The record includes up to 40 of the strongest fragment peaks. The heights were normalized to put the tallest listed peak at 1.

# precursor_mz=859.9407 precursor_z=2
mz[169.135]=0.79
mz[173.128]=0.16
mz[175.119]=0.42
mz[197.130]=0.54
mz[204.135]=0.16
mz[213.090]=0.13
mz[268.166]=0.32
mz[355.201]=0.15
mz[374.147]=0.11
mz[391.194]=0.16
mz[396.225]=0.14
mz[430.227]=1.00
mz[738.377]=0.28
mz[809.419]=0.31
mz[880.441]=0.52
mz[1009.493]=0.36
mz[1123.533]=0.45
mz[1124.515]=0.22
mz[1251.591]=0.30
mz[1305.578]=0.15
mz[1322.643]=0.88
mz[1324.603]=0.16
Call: ISPVAQNEAASFITDR (0.99)
Chemical formula: C74H119N21O26 | Monoisotopic mass: 1717.8635 Da | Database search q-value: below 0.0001 | Protein match: DNA topoisomerase 1 (topA, A0A0H2UQH1) | Taxon: Streptococcus pneumoniae | Order taken from the database: I1-V4, S11-I13, T14-D15
Identified fragments:
mz[169.135]=0.79 internal PV-28
mz[173.128]=0.16 a2
mz[175.119]=0.42 y1
mz[197.130]=0.54 internal PV
mz[204.135]=0.16 ?
mz[213.090]=0.13 ?
mz[268.166]=0.32 internal PVA
mz[355.201]=0.15 ?
mz[374.147]=0.11 ?
mz[391.194]=0.16 y3
mz[396.225]=0.14 internal PVAQ
mz[430.227]=1.00 ?
mz[738.377]=0.28 y6
mz[809.419]=0.31 y7
mz[880.441]=0.52 y8
mz[1009.493]=0.36 y9
mz[1123.533]=0.45 y10
mz[1124.515]=0.22 ?
mz[1251.591]=0.30 y11
mz[1305.578]=0.15 ?
mz[1322.643]=0.88 y12
mz[1324.603]=0.16 ?

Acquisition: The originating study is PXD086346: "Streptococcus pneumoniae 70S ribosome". This sample is of Streptococcus pneumoniae TIGR4 origin. Proteolysis was carried out with trypsin. Which instrument? Q Exactive HF.